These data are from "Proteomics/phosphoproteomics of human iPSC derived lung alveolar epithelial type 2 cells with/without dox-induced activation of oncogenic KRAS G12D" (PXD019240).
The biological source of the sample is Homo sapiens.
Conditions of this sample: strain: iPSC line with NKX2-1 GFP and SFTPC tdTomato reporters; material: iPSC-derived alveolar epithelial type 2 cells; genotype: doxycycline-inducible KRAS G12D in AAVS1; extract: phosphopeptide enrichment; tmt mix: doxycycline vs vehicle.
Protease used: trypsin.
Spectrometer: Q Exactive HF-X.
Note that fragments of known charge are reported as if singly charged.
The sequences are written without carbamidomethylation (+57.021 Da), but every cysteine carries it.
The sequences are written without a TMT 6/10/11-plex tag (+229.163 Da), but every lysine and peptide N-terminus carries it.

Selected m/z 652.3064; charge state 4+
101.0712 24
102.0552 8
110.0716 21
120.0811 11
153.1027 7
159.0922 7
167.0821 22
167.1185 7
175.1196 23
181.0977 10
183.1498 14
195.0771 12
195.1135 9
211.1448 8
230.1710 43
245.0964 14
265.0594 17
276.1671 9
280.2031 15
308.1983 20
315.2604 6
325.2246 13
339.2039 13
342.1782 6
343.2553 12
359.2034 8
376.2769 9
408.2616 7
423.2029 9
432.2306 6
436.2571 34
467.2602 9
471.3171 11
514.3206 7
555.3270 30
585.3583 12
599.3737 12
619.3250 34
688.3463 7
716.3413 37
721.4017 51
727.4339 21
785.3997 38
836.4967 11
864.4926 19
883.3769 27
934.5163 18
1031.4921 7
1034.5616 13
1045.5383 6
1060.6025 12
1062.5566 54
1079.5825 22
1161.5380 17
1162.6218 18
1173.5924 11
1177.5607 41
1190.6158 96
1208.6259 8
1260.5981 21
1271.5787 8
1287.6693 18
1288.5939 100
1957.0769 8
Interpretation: LQQQHS[Phospho]EQPPLQPS[Phospho]PVM[Oxidation]TR - confident
Mods: phosphorylation on S6, phosphorylation on S14 and oxidation on M17 | Molecular formula: C102[13C]4H175N30[15N]O39P2S | Calculated mass: 2605.1964 Da | Error: +0.0 ppm | Share of listed intensity explained: 65% | Bond coverage: 12 of 18 | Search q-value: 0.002 | Source protein: Torsin-1A-interacting protein 1 (TOR1AIP1, Q5JTV8) | Protein positions: 130-148 | Precursor neutral mass: 2605.196 Da
Explained peaks: 1288.59: b8 | 1190.62: b8-H3PO4 | 1062.56: b7-H3PO4 | 230.17: cleaved tag | 785.40: y7-H3PO4 | 436.26: int. QPPL | 619.33: y5 | 555.33: y5-CH4SO | 883.38: y7 | 101.07: imm(Q) | 175.12: y1 | 727.43: b4 | 1260.60: a8 | 110.07: imm(H) | 308.20: int. PPL | 864.49: b5 | 1287.67: b9-H3PO4 | 265.06: int. PS[Phospho] | 183.15: int. PL-CO | 339.20: int. PLQ | 599.37: b3 | 343.26: b1 | 471.32: b2 | 836.50: a5 | 276.17: y2 | 467.26: b6-H3PO4++ | 195.11: int. PP | 423.20: y3 | 102.06: imm(E) | 359.20: y3-CH4SO | 211.14: int. PL | 167.12: int. PP-CO | 1031.49: b6 | 688.35: y6-H3PO4 | 315.26: a1